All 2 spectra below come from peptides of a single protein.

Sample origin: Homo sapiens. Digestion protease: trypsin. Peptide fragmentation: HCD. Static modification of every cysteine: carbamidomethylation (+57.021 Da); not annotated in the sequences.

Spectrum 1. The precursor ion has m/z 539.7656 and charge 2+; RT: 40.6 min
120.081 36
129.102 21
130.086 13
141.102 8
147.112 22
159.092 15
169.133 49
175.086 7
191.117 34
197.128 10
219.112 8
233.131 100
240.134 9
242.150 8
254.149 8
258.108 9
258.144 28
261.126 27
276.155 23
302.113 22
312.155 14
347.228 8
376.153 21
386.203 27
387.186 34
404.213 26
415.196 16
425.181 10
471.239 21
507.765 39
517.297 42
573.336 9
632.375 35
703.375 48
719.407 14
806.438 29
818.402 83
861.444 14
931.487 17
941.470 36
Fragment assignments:
y1: 147.112
y2: 276.155
y3: 404.213
y4: 517.297
y5: 703.375
y6: 818.402
y7: 931.487
b2: 261.126
b3: 376.153
y1-H2O: 129.102
y1-NH3: 130.086
y2-H2O: 258.144
y3-H2O: 386.203
y3-NH3: 387.186
b2-CH4SO: 197.128
b3-CH4SO: 312.155
a2: 233.131
prec-CH4SO++: 507.765
int. LQ: 242.150
int. QE: 258.108
int. DW: 302.113
int. LDW: 415.196
W immonium: 159.092
Best match: M(ox)LDWLQEK
Estimated probability: 99%
Other candidates: nothing close

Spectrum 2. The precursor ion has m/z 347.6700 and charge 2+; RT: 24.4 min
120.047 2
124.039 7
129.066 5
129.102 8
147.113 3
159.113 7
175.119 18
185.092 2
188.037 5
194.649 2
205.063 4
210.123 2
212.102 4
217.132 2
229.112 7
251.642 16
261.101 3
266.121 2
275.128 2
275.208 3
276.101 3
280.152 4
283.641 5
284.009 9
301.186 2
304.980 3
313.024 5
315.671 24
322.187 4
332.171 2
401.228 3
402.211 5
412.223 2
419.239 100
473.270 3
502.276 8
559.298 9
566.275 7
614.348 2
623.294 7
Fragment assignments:
y1: 175.119
y2: 322.187
y3: 419.239
y4: 566.275
y4++: 283.641
y5: 623.294
b2: 129.066
b3: 276.101
y3-H2O: 401.228
y3-NH3: 402.211
y4-CH4SO: 502.276
y4-CH4SO++: 251.642
y4-NH3++: 275.128
y5-CH4SO: 559.298
b3-CH4SO: 212.102
prec-CH4SO++: 315.671
int. GM(ox): 205.063
Best match: AGM(ox)PFR
Estimated probability: 99%
Other candidates: nothing close

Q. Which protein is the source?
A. Endothelial lipase (LIPG, Q9Y5X9).

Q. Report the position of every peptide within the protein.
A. MLDWLQEK (148-155), AGMPFR (340-345).

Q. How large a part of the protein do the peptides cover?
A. Sequence coverage: 14/500 residues, 3%.